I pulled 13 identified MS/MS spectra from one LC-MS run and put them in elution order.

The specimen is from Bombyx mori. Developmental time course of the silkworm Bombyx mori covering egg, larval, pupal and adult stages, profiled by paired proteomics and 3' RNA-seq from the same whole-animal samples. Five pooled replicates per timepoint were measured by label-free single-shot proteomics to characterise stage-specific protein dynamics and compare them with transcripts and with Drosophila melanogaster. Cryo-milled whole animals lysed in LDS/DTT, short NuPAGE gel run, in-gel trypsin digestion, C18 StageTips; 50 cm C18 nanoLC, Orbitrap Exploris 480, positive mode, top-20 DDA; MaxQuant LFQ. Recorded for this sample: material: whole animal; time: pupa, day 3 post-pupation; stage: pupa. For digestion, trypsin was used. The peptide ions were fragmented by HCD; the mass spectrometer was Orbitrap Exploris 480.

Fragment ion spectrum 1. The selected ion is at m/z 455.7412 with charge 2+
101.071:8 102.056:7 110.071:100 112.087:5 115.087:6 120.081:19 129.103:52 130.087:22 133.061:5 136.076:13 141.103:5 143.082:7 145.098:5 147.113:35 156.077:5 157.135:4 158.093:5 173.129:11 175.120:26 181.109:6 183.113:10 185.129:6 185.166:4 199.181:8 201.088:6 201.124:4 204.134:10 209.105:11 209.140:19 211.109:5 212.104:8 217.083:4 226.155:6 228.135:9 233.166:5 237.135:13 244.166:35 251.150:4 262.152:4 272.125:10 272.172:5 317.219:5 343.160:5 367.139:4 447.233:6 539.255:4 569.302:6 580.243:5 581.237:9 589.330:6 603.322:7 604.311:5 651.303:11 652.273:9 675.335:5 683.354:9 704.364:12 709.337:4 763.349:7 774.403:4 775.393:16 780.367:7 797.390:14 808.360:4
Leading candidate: HVNNDALK (prob. 90%)
Modifications: none | Formula: C38H63N13O13 | Theoretical neutral mass: 909.4668 Da | Matched intensity: 36% | Bonds covered: 3 of 7 | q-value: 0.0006
Assignments:
110.07 imm(H)
129.10 y1-H2O
130.09 y1-NH3
147.11 y1
209.14 a2
237.14 b2
447.23 precursor-NH3++
580.24 b5

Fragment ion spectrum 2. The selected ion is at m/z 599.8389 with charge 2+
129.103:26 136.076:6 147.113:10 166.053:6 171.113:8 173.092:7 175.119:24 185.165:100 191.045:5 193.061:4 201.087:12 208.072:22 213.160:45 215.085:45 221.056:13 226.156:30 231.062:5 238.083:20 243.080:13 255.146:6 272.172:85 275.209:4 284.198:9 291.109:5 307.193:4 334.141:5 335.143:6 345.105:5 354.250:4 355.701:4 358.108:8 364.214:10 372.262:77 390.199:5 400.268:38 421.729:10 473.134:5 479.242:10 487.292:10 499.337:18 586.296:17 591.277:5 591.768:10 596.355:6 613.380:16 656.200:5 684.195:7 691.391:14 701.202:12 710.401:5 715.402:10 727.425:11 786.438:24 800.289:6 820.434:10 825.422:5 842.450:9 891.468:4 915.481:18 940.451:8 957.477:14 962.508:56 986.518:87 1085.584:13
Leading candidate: IVAEADIDPKK (prob. 99%)
Modifications: none | Formula: C53H91N13O18 | Theoretical neutral mass: 1197.6605 Da | Matched intensity: 40% | Bonds covered: 9 of 10 | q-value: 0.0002
Assignments:
129.10 y1-H2O
147.11 y1
185.17 a2
213.16 b2
275.21 y2
284.20 b3
354.25 y3-H2O
372.26 y3
487.29 y4
715.40 y6
786.44 y7
915.48 y8
986.52 y9
1085.58 y10

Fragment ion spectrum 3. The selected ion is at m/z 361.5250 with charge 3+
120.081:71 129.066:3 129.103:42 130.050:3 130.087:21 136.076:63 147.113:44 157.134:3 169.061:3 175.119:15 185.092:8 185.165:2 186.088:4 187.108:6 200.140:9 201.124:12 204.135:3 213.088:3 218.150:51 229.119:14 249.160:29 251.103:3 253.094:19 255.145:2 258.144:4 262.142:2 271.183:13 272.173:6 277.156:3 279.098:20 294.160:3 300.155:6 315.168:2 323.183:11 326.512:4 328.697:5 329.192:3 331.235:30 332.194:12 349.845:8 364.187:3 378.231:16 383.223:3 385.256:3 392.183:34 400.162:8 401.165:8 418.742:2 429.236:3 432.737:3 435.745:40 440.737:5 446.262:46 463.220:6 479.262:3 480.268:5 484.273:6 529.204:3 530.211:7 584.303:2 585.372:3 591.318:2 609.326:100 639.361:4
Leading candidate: DPDVDRLPR (prob. 90%)
Modifications: none | Formula: C45H75N15O16 | Theoretical neutral mass: 1081.5516 Da | Matched intensity: 15% | Bonds covered: 8 of 8 | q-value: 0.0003
Assignments:
175.12 y1
185.09 a2
213.09 b2
255.15 y2-NH3
271.18 y4++
272.17 y2
323.18 y8+++
328.70 y5++
378.23 y6++
385.26 y3
435.75 y7++
484.27 y8++
639.36 y5-NH3
Likely also present: DHFEAFGQK/3 at m/z 360.17, with y1 147.11, b2 253.09, y3 332.19, b3 400.16, y4 479.26, b4 529.20

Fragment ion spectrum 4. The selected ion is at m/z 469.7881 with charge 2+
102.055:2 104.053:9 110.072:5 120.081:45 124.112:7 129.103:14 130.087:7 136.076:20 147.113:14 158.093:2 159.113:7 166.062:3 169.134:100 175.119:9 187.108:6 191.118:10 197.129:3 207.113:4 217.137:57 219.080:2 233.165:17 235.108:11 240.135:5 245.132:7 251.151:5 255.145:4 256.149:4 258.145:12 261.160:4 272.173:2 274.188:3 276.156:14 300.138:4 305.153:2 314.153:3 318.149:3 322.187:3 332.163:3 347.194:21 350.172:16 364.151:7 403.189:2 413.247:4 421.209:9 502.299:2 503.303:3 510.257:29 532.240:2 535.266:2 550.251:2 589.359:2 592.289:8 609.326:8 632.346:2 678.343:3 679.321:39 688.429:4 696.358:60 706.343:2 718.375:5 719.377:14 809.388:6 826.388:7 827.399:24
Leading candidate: LHVLLSEK (prob. 90%)
Modifications: none | Formula: C43H75N11O12 | Theoretical neutral mass: 937.5597 Da | Matched intensity: 12% | Bonds covered: 5 of 7 | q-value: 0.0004 | Protein match: Nudix hydrolase domain-containing protein (A0A8R2HQP4) | Species: Bombyx mori
Assignments:
102.06 imm(E)
110.07 imm(H)
129.10 y1-H2O
130.09 y1-NH3
147.11 y1
251.15 b2
258.15 y2-H2O
276.16 y2
413.25 y7++
589.36 y5
688.43 y6

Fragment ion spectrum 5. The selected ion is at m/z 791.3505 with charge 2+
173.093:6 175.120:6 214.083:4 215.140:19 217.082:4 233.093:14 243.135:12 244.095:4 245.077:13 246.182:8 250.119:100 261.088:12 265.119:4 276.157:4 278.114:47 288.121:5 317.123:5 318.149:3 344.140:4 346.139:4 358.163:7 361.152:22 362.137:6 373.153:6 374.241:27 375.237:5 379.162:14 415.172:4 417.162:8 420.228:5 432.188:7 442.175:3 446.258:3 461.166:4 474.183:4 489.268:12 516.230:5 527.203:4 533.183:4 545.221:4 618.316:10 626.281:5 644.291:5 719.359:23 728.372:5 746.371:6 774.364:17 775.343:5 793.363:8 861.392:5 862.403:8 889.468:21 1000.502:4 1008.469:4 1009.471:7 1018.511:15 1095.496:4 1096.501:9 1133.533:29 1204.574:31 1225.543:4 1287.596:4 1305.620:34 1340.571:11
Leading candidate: IEDESFDGNEAVEK (prob. 90%)
Modifications: none | Formula: C66H100N16O29 | Theoretical neutral mass: 1580.6842 Da | Matched intensity: 9% | Bonds covered: 8 of 13 | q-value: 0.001 | Protein match: Laminin subunit gamma-1 (A0A8R2ALQ3) | Species: Bombyx mori
Assignments:
215.14 a2
243.14 b2
276.16 y2
358.16 b3
446.26 y4
746.37 y7
861.39 y8
1008.47 y9
1095.50 y10

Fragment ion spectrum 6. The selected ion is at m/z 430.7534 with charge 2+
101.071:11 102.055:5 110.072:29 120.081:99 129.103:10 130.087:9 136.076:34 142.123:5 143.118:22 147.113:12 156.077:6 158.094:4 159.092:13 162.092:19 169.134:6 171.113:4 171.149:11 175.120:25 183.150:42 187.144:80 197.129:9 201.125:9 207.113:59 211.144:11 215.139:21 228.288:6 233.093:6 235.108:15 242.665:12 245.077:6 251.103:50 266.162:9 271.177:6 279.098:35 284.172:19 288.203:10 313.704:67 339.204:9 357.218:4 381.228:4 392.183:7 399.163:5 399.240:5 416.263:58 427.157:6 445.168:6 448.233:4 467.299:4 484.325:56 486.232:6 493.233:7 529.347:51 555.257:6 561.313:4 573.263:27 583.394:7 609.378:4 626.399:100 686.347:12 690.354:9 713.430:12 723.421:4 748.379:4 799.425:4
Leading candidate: FSPIQLR (prob. 99%)
Modifications: none | Formula: C40H65N11O10 | Theoretical neutral mass: 859.4916 Da | Matched intensity: 48% | Bonds covered: 6 of 6 | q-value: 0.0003
Assignments:
101.07 imm(Q)
120.08 imm(F)
158.09 y1-NH3
175.12 y1
183.15 int. PI-CO
207.11 a2
211.14 int. PI
235.11 b2
271.18 y2-NH3
288.20 y2
313.70 y5++
339.20 int. PIQ
357.22 y6++
399.24 y3-NH3
416.26 y3
529.35 y4
609.38 y5-NH3
626.40 y5
713.43 y6

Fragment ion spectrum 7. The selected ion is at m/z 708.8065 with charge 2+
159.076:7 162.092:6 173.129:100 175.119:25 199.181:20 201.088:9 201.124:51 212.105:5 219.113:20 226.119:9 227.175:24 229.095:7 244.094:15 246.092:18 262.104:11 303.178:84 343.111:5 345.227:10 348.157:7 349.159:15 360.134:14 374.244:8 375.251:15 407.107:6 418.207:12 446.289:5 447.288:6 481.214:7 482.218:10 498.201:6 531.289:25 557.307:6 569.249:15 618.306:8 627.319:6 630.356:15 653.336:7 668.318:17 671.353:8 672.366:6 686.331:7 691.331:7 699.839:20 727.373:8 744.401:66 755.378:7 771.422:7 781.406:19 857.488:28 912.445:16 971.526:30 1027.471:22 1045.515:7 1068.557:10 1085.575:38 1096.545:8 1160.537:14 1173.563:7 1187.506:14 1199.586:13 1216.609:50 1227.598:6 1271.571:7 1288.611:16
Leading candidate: ASAC(+57.02)DMLVC(+57.02)YAR (prob. 90%)
Modifications: carbamidomethylation on C4 and carbamidomethylation on C9 | Formula: C57H93N17O19S3 | Theoretical neutral mass: 1415.5996 Da | Matched intensity: 13% | Bonds covered: 8 of 11 | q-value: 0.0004 | Protein match: TOG domain-containing protein (A0A8R2M1S6) | Species: Bombyx mori
Assignments:
159.08 b2
175.12 y1
212.11 b3-H2O
569.25 y4
668.32 y5
781.41 y6
912.45 y7
1027.47 y8
1187.51 y9
Likely also present: TVMNNINVLDQR/2 at m/z 708.87, with b2 201.12, y2 303.18, y3 418.21, y4 531.29, y5 630.36, y6 744.40, y7 857.49, y8 971.53, y9 1085.58, y10 1216.61

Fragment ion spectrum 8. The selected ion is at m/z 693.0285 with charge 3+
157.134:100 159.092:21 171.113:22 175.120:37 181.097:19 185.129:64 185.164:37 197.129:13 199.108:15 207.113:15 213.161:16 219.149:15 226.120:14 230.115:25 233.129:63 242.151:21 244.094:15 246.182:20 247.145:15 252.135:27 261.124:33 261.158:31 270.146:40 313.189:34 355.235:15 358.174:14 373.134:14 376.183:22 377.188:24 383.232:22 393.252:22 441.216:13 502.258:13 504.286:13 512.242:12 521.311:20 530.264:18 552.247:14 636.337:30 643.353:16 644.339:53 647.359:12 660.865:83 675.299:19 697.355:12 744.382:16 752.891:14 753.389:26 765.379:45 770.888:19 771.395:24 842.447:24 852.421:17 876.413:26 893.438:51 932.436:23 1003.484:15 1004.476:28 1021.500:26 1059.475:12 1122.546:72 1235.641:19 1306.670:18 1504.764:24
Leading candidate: ALQPYPTAITQQEDQFVK (prob. 99%)
Modifications: none | Formula: C94H145N23O30 | Theoretical neutral mass: 2076.0528 Da | Matched intensity: 68% | Bonds covered: 13 of 17 | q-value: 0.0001 | Protein match: Dolichyl-diphosphooligosaccharide--protein glycosyltransferase subunit 1 (A0A8R1WP08) | Species: Bombyx mori
Assignments:
157.13 a2
171.11 int. PT-CO
181.10 int. PT-H2O
185.13 b2
197.13 y3++
199.11 int. PT
219.15 int. FV-CO
226.12 int. QP
230.12 int. TQ
233.13 int. PY-CO
242.15 int. LQ
244.09 int. DQ
246.18 y2
247.15 int. FV
252.14 int. PTA-H2O
261.12 int. PY
261.16 y4++
270.15 int. PTA
313.19 b3
358.17 int. TQQ
373.13 int. QED
383.23 int. PTAI
393.25 y3
504.29 y4-NH3
521.31 y4
530.26 int. PYPTA
636.34 y5
744.38 y13-NH3++
752.89 y13++
753.39 b7-H2O
765.38 y6
842.45 b8
876.41 y7-NH3
893.44 y7
1003.48 y8-H2O
1004.48 y8-NH3
1021.50 y8
1122.55 y9
1235.64 y10
1306.67 y11
1504.76 y13

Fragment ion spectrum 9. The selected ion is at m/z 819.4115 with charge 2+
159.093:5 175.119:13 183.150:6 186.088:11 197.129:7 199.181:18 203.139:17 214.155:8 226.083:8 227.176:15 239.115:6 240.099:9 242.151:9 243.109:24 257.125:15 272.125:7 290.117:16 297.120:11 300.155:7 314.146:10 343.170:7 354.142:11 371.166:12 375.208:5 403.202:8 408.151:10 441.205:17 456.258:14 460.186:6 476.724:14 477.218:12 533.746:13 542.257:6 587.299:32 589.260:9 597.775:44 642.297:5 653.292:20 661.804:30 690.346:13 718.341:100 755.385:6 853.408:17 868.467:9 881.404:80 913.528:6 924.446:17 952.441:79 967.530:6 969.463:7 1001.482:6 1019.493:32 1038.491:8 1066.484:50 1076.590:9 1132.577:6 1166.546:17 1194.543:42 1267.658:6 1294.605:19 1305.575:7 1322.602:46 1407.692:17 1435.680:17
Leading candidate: GEIMMYANQQLLAR (prob. 90%)
Modifications: none | Formula: C70H116N20O21S2 | Theoretical neutral mass: 1636.8065 Da | Matched intensity: 3% | Bonds covered: 4 of 13 | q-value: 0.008
Assignments:
175.12 y1
300.16 b3
913.53 y8
1076.59 y9

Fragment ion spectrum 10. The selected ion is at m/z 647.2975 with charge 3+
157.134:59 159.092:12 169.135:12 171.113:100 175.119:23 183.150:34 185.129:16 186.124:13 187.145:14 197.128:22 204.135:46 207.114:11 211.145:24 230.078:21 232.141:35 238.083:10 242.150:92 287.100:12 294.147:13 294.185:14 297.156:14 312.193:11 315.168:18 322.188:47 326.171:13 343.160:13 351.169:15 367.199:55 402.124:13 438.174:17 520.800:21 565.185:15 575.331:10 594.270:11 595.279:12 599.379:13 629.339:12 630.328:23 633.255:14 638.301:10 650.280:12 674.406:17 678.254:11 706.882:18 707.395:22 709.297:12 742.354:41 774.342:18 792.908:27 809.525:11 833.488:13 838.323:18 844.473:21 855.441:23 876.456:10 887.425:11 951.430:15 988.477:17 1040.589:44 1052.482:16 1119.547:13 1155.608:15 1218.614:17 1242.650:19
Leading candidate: YDDNGIPLTLEDNWM(+15.99)K (prob. 90%)
Modifications: oxidation on M15 | Formula: C85H126N20O30S | Theoretical neutral mass: 1938.8669 Da | Matched intensity: 10% | Bonds covered: 6 of 15 | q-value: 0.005
Assignments:
159.09 imm(W)
294.15 y2
565.19 b5
594.27 y4
709.30 y5
774.34 y6-CH4SO
887.43 y7-CH4SO
951.43 y7
988.48 y8-CH4SO
1052.48 y8

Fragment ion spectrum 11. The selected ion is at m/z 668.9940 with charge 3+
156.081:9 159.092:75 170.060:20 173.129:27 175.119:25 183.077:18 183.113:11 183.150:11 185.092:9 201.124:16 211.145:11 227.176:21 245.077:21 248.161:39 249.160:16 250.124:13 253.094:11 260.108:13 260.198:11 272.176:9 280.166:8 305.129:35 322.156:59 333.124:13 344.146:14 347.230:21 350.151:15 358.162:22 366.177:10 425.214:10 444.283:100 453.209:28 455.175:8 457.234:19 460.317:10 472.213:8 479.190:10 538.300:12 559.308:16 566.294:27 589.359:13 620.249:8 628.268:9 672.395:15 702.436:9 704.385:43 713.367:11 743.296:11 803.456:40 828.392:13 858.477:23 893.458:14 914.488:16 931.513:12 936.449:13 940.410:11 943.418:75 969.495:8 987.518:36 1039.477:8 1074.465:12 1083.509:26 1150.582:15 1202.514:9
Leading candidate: SIDHIFDDMQVDELVTK (prob. 99%)
Modifications: none | Formula: C87H137N21O31S | Theoretical neutral mass: 2003.9510 Da | Matched intensity: 41% | Bonds covered: 13 of 16 | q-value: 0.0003 | Protein match: Dolichyl-diphosphooligosaccharide--protein glycosyltransferase subunit 1 (A0A8R1WP08) | Species: Bombyx mori
Assignments:
173.13 a2
183.11 b2-H2O
201.12 b2
248.16 y2
344.15 int. VDE
347.23 y3
358.16 int. DEL
366.18 int. IDH
425.21 a4
453.21 b4
457.23 int. VDEL
460.32 y4
472.21 b8++
538.30 a5
566.29 b5
589.36 y5
704.39 y6
713.37 b6
803.46 y7
828.39 b7
914.49 y8-NH3
931.51 y8
943.42 b8
1074.47 b9
1202.51 b10

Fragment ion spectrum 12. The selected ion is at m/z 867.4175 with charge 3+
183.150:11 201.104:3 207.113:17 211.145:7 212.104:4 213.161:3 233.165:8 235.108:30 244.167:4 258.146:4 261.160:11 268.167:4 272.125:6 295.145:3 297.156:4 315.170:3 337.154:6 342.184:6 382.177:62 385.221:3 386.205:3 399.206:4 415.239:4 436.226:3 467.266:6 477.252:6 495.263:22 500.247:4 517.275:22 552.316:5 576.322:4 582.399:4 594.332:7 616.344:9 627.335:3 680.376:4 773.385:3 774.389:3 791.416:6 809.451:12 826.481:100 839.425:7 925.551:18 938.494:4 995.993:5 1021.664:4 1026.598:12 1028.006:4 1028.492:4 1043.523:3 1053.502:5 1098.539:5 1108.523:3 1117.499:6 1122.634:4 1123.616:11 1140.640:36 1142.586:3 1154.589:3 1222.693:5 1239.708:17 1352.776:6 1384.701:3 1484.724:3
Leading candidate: MPLGFPLDREIDVPNFYTSNM(+15.99)K (prob. 90%)
Modifications: oxidation on M21 | Formula: C117H178N28O35S2 | Theoretical neutral mass: 2599.2451 Da | Matched intensity: 7% | Bonds covered: 6 of 21 | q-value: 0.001 | Protein match: Uncharacterized protein (A0A8R2AQY1) | Species: Bombyx mori
Assignments:
201.10 a2
342.18 b3
399.21 b4
839.43 b15-NH3++
995.99 y17-CH4SO++
1028.01 y17++
1053.50 b18++
1117.50 y9
1384.70 b12
Likely also present: SFFLVNTVPLVNQQK/2 at m/z 867.49, with b2 235.11, b3 382.18, b4 495.26, y4 517.28, b5 594.33, y5 616.34, y7 826.48, y8 925.55, y9 1026.60, y10 1140.64, y11 1239.71

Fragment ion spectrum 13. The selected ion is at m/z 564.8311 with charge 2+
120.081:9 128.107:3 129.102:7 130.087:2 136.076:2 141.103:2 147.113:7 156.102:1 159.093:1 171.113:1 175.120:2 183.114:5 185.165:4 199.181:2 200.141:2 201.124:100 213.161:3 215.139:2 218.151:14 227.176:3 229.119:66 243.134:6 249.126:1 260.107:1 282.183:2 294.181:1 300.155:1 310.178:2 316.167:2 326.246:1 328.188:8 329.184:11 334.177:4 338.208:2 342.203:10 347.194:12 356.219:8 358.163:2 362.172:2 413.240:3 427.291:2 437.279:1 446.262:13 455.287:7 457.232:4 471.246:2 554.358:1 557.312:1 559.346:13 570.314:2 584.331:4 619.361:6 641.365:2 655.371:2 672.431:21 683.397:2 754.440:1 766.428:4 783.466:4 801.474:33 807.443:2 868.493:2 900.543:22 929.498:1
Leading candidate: DLVELLVEAK (prob. 99%)
Modifications: none | Formula: C51H89N11O17 | Theoretical neutral mass: 1127.6438 Da | Matched intensity: 85% | Bonds covered: 8 of 9 | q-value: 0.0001
Assignments:
129.10 y1-H2O
130.09 y1-NH3
147.11 y1
185.17 int. LV-CO
199.18 int. LL-CO
200.14 y2-H2O
201.12 a2
213.16 int. LV
215.14 int. EL-CO
218.15 y2
227.18 int. LL
229.12 b2
243.13 int. EL
300.16 int. VEA
310.18 b3-H2O
326.25 int. LLV
328.19 b3
329.18 y3-H2O
338.21 int. ELL-H2O
342.20 int. LVE
347.19 y3
356.22 int. ELL
413.24 int. LVEA
446.26 y4
455.29 int. LVEL
457.23 b4
559.35 y5
570.31 b5
672.43 y6
683.40 b6
783.47 y7-H2O
801.47 y7
900.54 y8